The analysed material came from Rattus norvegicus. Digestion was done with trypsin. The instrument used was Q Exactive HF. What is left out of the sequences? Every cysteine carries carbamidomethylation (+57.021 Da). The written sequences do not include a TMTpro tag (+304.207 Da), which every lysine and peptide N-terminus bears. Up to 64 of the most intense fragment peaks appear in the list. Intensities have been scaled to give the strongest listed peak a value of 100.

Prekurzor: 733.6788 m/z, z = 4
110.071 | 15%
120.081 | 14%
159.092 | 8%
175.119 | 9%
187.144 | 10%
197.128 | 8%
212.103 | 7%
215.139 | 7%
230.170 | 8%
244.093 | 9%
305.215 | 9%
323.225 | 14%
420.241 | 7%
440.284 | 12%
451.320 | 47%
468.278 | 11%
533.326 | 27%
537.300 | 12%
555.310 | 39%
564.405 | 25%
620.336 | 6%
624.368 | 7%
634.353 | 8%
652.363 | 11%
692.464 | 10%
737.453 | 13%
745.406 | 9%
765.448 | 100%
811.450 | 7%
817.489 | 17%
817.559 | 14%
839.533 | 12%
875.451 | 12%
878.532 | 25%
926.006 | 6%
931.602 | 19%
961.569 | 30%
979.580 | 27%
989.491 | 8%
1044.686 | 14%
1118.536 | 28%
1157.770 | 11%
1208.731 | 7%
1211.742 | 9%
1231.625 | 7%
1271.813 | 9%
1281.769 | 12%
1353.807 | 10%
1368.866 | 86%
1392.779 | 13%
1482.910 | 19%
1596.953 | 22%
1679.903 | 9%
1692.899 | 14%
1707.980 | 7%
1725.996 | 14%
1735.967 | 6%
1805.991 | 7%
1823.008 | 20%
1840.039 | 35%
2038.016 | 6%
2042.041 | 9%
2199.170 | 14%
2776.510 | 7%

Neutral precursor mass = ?
2930.686 Da, found by subtracting 1.00728 from the m/z and multiplying the difference by 4.

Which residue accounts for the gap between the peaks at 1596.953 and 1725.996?
The difference is 129.043, which corresponds to glutamate (E), residue mass 129.043.

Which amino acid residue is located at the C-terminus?
R = arginine.

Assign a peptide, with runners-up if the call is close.
YSPLITINENNPNLINPIKR
Certainty: almost certain, 99%

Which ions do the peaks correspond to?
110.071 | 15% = unassigned
120.081 | 14% = unassigned
159.092 | 8% = unassigned
175.119 | 9% = y1
187.144 | 10% = int IT-CO
197.128 | 8% = int IT-H2O
212.103 | 7% = int NP
215.139 | 7% = int IT
230.170 | 8% = unassigned
244.093 | 9% = int NE
305.215 | 9% = tag ion
323.225 | 14% = unassigned
420.241 | 7% = unassigned
440.284 | 12% = a1
451.320 | 47% = unassigned
468.278 | 11% = b1
533.326 | 27% = unassigned
537.300 | 12% = b2-H2O
555.310 | 39% = b2
564.405 | 25% = unassigned
620.336 | 6% = unassigned
624.368 | 7% = a3
634.353 | 8% = b3-H2O
652.363 | 11% = b3
692.464 | 10% = unassigned
737.453 | 13% = a4
745.406 | 9% = unassigned
765.448 | 100% = b4
811.450 | 7% = unassigned
817.489 | 17% = unassigned
817.559 | 14% = y4
839.533 | 12% = unassigned
875.451 | 12% = unassigned
878.532 | 25% = b5
926.006 | 6% = unassigned
931.602 | 19% = y5
961.569 | 30% = b6-H2O
979.580 | 27% = b6
989.491 | 8% = unassigned
1044.686 | 14% = y6
1118.536 | 28% = unassigned
1157.770 | 11% = y7
1208.731 | 7% = unassigned
1211.742 | 9% = unassigned
1231.625 | 7% = unassigned
1271.813 | 9% = y8
1281.769 | 12% = unassigned
1353.807 | 10% = unassigned
1368.866 | 86% = y9
1392.779 | 13% = unassigned
1482.910 | 19% = y10
1596.953 | 22% = y11
1679.903 | 9% = unassigned
1692.899 | 14% = unassigned
1707.980 | 7% = y12-H2O
1725.996 | 14% = y12
1735.967 | 6% = unassigned
1805.991 | 7% = unassigned
1823.008 | 20% = y13-NH3
1840.039 | 35% = y13
2038.016 | 6% = unassigned
2042.041 | 9% = unassigned
2199.170 | 14% = unassigned
2776.510 | 7% = unassigned

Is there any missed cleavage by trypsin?
The chain stayed uncut after K19, which makes 1.

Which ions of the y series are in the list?
y1, y4, y5, y6, y7, y8, y9, y10, y11, y12 and y13.

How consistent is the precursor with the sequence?
Calculation gives m/z 733.6782, hence an error of +0.8 ppm.